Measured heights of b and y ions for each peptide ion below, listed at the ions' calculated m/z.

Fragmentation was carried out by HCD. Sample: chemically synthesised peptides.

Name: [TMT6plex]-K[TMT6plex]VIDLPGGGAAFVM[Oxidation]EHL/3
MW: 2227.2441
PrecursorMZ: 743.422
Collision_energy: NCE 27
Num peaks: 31
269.161 240 y2
294.218 30 b1++
343.752 40 b2++
398.203 70 y3
400.294 90 b3++
457.807 999 b4++
514.349 609 b5++
545.239 70 y4
562.876 90 b6++
587.428 20 b1
591.387 60 b7++
601.287 210 y12++
619.897 60 b8++
644.307 40 y5
648.408 50 b9++
657.829 20 y13++
683.927 120 b10++
719.445 320 b11++
791.376 30 y6
792.979 230 b12++
842.514 170 b13++
862.413 30 y7
914.608 70 b4
916.031 60 b14++
933.450 30 y8
980.553 100 b15++
1027.692 100 b5
1047.493 20 y10
1104.514 30 y11
1201.567 140 y12
1314.651 60 y13

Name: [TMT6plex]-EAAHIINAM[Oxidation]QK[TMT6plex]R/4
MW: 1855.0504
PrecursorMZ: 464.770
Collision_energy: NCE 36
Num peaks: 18
175.119 60 y1
266.692 10 y2++
319.677 549 b4++
330.721 20 y3++
359.213 70 b1
376.219 90 b5++
430.250 260 b2
432.761 20 b6++
439.758 20 y5++
452.597 20 y9+++
489.782 40 b7++
496.779 120 y6++
501.287 999 b3
525.301 30 b8++
553.321 250 y7++
609.863 120 y8++
638.346 320 b4
751.430 20 b5

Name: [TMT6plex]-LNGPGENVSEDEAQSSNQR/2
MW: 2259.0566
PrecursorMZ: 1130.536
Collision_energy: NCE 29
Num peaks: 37
175.119 160 y1
303.178 70 y2
343.254 509 b1
417.220 50 y3
457.297 509 b2
504.252 90 y4
514.319 340 b3
591.284 210 y5
611.371 20 b4
668.393 70 b5
719.343 110 y6
790.380 340 y7
797.435 340 b6
873.880 80 y16++
902.391 80 y17++
911.478 240 b7
919.423 999 y8
959.412 70 y18++
1010.547 330 b8
1034.450 300 y9
1097.579 120 b9
1163.492 100 y10
1226.621 210 b10
1250.524 420 y11
1341.648 599 b11
1349.593 150 y12
1463.636 320 y13
1470.691 210 b12
1541.728 130 b13
1592.678 50 y14
1649.700 50 y15
1669.787 130 b14
1746.753 240 y16
1756.819 50 b15
1803.774 250 y17
1917.817 260 y18
1957.894 30 b17

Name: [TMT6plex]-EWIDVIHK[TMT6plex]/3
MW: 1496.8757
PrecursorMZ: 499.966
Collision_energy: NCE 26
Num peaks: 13
257.171 999 y2++
313.713 320 y3++
363.247 370 y4++
376.276 410 y1
420.761 40 y5++
513.335 869 y2
545.292 60 b2
561.811 170 b7++
626.419 140 y3
658.376 60 b3
773.403 729 b4
872.472 629 b5
985.556 350 b6

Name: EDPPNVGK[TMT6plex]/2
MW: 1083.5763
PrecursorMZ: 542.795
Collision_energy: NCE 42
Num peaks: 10
245.077 90 b2
342.130 30 b3
372.234 340 y5++
376.276 200 y1
420.761 629 y6++
433.297 999 y2
532.366 440 y3
646.409 350 y4
743.461 400 y5
840.514 20 y6

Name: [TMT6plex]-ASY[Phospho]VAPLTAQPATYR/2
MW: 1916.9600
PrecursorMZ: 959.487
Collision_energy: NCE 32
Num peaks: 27
175.119 280 y1
301.207 689 b1
338.182 110 y2
388.239 250 b2
439.230 90 y3
510.267 30 y4
559.304 20 y10++
607.320 669 y5
631.269 250 b3
730.337 529 b4
735.378 180 y6
801.375 999 b5
806.416 170 y7
898.427 30 b6
907.463 240 y8
1011.511 170 b7
1020.547 40 y9
1112.559 30 b8
1117.600 849 y10
1183.596 50 b9
1188.637 380 y11
1287.706 170 y12
1311.655 270 b10
1479.745 20 b12
1530.735 40 y13
1617.767 160 y14
1743.856 30 b14

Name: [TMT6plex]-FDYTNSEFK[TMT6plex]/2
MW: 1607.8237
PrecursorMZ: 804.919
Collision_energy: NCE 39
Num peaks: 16
376.276 280 y1
377.239 210 b1
492.266 999 b2
523.344 250 y2
652.387 60 y3
655.329 190 b3
739.419 90 y4
756.377 110 b4
853.462 60 y5
870.419 130 b5
954.509 50 y6
957.452 70 b6
1086.494 80 b7
1117.573 40 y7
1232.600 20 y8
1233.562 20 b8

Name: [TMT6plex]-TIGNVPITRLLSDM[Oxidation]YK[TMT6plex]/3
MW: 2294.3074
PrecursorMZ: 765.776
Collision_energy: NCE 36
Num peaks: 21
331.218 310 b1
376.276 379 y1
444.302 207 b2
501.323 69 b3
539.339 172 y2
591.364 172 b9++
615.366 379 b4
647.906 34 b10++
686.374 138 y3
704.448 69 b11++
714.435 655 b5
747.964 34 b12++
801.401 34 y4
805.477 999 b13++
888.433 103 y5
924.572 138 b7
926.514 103 y14++
960.527 34 b15++
983.056 69 y15++
1025.619 69 b8
1114.602 34 y7

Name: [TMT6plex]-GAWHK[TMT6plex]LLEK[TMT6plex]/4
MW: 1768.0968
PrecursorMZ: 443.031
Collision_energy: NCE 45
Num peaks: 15
253.163 20 y2++
287.192 410 b1
341.187 100 b4++
346.880 50 b5+++
358.229 999 b2
376.276 410 y1
505.318 410 y2
519.816 60 b5++
544.308 470 b3
544.876 60 y5++
576.358 10 b6++
613.405 10 y6++
618.402 250 y3
681.367 60 b4
731.486 120 y4

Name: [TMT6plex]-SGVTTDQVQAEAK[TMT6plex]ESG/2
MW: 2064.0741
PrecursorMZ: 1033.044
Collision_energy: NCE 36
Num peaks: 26
317.202 270 b1
374.224 320 b2
473.292 549 b3
574.340 290 b4
649.372 350 y4
675.387 150 b5
720.409 509 y5
746.378 50 y12++
790.414 999 b6
849.452 270 y6
887.491 320 b13++
918.473 500 b7
920.489 380 y7
952.012 250 b14++
995.528 90 b15++
1017.541 330 b8
1048.547 310 y8
1145.600 250 b9
1147.616 150 y9
1216.637 120 b10
1275.674 280 y10
1345.680 160 b11
1390.701 60 y11
1416.717 80 b12
1491.749 50 y12
1592.797 110 y13

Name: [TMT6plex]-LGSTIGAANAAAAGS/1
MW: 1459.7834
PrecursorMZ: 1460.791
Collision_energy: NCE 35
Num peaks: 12
343.254 340 b1
400.276 240 b2
487.308 460 b3
588.355 999 b4
701.440 589 b5
758.461 929 b6
829.498 909 b7
900.535 470 b8
1014.578 659 b9
1085.615 320 b10
1156.652 250 b11
1227.689 130 b12

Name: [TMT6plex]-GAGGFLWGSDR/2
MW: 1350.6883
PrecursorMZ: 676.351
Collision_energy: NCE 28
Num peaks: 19
175.119 999 y1
287.192 100 b1
290.146 30 y2
358.229 140 b2
377.178 20 y3
415.250 60 b3
434.199 90 y4
472.272 50 b4
619.340 210 b5
620.279 60 y5
732.424 390 b6
880.431 10 y7
918.503 150 b7
937.453 20 y8
975.525 50 b8
994.474 60 y9
1062.557 30 b9
1065.511 40 y10
1177.584 310 b10

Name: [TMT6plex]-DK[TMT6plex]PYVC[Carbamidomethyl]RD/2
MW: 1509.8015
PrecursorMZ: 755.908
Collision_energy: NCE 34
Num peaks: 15
290.146 30 y2
345.197 220 b1
450.177 30 y3
481.789 50 b4++
531.323 70 b5++
549.245 30 y4
583.813 999 y7++
611.339 50 b6++
689.389 190 b7++
702.455 80 b2
809.361 160 y6
962.571 30 b4
1061.640 30 b5
1166.619 150 y7
1221.670 20 b6

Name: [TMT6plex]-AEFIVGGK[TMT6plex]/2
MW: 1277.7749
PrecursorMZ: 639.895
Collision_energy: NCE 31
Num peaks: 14
301.207 320 b1
376.276 310 y1
430.250 829 b2
433.297 210 y2
490.319 979 y3
577.318 529 b3
589.387 999 y4
690.402 819 b4
702.471 509 y5
789.471 549 b5
846.492 190 b6
849.540 789 y6
903.514 60 b7
978.582 390 y7